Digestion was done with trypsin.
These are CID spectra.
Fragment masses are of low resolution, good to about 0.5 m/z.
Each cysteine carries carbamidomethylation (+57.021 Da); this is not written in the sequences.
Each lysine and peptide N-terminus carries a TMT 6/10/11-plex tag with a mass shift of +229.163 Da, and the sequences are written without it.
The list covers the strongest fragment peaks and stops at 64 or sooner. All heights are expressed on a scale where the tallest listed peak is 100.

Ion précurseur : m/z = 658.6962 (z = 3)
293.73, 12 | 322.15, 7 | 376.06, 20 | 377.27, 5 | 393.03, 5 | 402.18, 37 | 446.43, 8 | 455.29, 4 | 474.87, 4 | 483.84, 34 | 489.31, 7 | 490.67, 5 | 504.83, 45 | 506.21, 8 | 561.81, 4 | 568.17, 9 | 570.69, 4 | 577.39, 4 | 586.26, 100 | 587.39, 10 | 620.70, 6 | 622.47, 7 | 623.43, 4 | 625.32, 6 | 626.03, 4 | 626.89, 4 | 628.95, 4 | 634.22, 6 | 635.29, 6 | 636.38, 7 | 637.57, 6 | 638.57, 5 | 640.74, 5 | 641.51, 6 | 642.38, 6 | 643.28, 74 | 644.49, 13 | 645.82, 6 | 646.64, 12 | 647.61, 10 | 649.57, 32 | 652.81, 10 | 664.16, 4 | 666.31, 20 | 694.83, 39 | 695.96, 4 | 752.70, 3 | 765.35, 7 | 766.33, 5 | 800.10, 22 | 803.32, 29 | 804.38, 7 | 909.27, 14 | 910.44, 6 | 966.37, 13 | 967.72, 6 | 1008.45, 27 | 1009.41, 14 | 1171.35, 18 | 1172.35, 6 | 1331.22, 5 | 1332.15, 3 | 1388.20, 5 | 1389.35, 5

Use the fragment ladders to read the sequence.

The precursor's neutral mass is 1973.067 Da, given m/z 658.6962 and charge 3+.

y ladder, read from the C-terminal end, beginning with water plus a proton (19.018):
y1 376.06: +357.04 = K(+229.16)
y2 489.31: +113.25 = L/I
y3 586.26: +96.95 = P
y4 643.28: +57.02 = G
y5 803.32: +160.04 = C(+57.02)
y6 966.37: +163.05 = Y
Last y ion to MH+: 1007.70 = an open gap

b series from the N-terminal end, starting value H+ (1.007):
b1 393.03: +392.02 = Y with the terminal +229.16
b2 506.21: +113.18 = L/I
b4 664.16: +157.95 = maybe A + S, or G + T; order not shown
b5 765.35: +101.19 = T
b7 909.27: +143.92 = maybe G + S; order not shown
b8 1008.45: +99.18 = V
b9 1171.35: +162.90 = Y

Putting the steps together: YL(157.95 Da)T(143.92 Da)VYCGPLK. This is not a full sequence. I and L are not distinguished.

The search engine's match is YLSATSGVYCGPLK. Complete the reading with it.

157.95 = SA (calculated 158.069)
143.92 = SG (calculated 144.053)
The whole peptide comes to 1973.070 Da, against 1973.067 measured.

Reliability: 0.99
What each peak is: 586.26 (y(3)) | 643.28 (y(4)) | 504.83 (b(8)++) | 694.83 (b(11)++) | 402.18 (y(5)++) | 483.84 (y(6)++) | 803.32 (y(5)) | 1008.45 (b(8)) | 800.10 (b(13)++) | 376.06 (y(1)) | 666.31 (b(10)++) | 1171.35 (b(9)) | 909.27 (b(7)) | 1009.41 (b(8) isotope) | 966.37 (y(6)) | 646.64 (y(10)-H2O++) | 293.73 (y(3)++) | 587.39 (y(3) isotope) | 652.81 (parent-H2O+++) | 568.17 (y(3)-H2O) | 506.21 (b(2)) | 765.35 (b(5)) | 804.38 (y(5) isotope) | 489.31 (y(2)) | 322.15 (y(4)++) | 1172.35 (b(9) isotope) | 910.44 (b(7) isotope) | 625.32 (y(4)-H2O) | 393.03 (b(1)) | 664.16 (b(4)) | 455.29 (b(7)++) | 561.81 (y(8)++)